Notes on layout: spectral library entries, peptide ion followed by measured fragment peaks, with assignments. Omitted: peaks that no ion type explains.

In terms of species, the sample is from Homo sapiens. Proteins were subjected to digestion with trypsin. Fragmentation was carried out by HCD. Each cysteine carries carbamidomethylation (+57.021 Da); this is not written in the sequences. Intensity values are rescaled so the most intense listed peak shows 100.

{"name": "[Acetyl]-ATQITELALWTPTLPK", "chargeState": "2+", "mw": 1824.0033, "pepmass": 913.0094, "Mz": [101.071, 129.102, 147.112, 159.092, 181.097, 197.092, 199.108, 226.155, 244.166, 294.181, 312.193, 325.150, 343.161, 456.245, 472.257, 539.282, 555.353, 656.396, 668.328, 799.421, 842.482], "rel": [30, 63, 32, 21, 20, 36, 21, 11, 100, 24, 10, 77, 51, 32, 20, 24, 76, 32, 31, 23, 11], "ann": ["immonium Q", "y1-H2O", "y1", "immonium W", "internal-TP-H2O", "b2-H2O", "internal-TP", "y2-H2O", "y2", "internal-PTL-H2O", "internal-PTL", "b3-H2O", "b3", "b4", "internal-ALWT", "b5-H2O", "y5", "y6", "b6-H2O", "b7", "y7"]}
Confidence in the match: confident, 99%